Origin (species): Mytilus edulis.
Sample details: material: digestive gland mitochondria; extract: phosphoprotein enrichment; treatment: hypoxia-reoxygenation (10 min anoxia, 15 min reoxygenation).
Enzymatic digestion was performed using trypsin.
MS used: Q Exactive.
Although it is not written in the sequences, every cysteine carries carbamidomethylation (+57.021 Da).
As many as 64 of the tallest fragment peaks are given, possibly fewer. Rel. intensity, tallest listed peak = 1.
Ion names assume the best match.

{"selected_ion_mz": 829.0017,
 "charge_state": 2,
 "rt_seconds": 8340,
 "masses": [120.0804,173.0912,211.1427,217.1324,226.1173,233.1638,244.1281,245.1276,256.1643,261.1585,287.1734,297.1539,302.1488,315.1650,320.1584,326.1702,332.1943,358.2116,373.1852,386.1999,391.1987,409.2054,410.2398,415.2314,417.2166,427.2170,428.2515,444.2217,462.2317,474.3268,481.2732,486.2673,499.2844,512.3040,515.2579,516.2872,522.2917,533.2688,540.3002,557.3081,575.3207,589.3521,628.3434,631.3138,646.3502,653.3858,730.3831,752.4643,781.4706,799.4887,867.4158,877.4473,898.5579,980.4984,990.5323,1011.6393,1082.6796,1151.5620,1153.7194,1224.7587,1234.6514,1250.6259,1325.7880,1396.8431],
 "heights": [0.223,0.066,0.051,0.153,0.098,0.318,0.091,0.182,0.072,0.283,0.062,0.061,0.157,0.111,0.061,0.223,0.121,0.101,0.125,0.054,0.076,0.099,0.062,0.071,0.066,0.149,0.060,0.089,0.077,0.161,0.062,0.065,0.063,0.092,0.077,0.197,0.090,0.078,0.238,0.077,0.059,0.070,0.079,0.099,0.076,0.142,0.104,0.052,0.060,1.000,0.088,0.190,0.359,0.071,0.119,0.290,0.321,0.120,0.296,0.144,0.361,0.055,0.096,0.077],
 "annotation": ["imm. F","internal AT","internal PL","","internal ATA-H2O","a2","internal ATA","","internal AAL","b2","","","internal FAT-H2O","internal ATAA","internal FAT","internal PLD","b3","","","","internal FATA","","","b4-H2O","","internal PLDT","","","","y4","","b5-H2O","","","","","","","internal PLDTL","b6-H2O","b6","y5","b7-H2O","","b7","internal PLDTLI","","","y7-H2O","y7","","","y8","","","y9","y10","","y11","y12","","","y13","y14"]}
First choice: IFATAAALVPLDTLIK
Reliability: almost certain, 99%
Modifications: none; Elemental formula: C79H133N17O21; Monoisotopic mass: 1655.9862 Da; Error: +1.6 ppm; Taxon: Mytilus edulis
Likely also present: GITEHTIDINGVPFLFVDVGGQR, charge 3, m/z 828.77; its peaks: y4 417.2166, y5 516.2872, y6 631.3138, y7 730.3831, b8 867.4158, y8 877.4473, b9 980.4984, y9 990.5323, b11 1151.5620, y11 1234.6514, b12 1250.6259